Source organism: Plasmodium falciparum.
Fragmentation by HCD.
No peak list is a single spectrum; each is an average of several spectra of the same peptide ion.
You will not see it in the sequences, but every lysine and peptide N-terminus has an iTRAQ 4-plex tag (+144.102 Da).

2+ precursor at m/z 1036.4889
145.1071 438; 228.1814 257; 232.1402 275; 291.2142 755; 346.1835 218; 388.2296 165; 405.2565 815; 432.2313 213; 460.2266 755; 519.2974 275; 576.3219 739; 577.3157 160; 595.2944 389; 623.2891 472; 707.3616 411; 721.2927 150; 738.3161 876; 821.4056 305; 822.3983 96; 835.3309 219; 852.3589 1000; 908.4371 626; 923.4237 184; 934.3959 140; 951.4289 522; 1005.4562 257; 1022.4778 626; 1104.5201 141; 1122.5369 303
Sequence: SNNYDNVVNSNMGNNK (0.99)
Chemical formula: C78[13C]6H134N26[15N]2O31S
Monoisotopic mass: 2070.9633 Da
Intensity explained: 95%
Cleavages seen: 15 of 15
Order not shown by the fragments: none
Explained peaks:
145.1071,tag ion
232.1402,b1
291.2142,y1
346.1835,b2
388.2296,y2-NH3
405.2565,y2
432.2313,a3
460.2266,b3
519.2974,y3
576.3219,y4
577.3157,y4 M+1
595.2944,a4
623.2891,b4
707.3616,y5
721.2927,b5-NH3
738.3161,b5
821.4056,y6
822.3983,y6 M+1
835.3309,b6-NH3
852.3589,b6
908.4371,y7
923.4237,a7
934.3959,b7-NH3
951.4289,b7
1005.4562,y8-NH3
1022.4778,y8
1104.5201,y9-NH3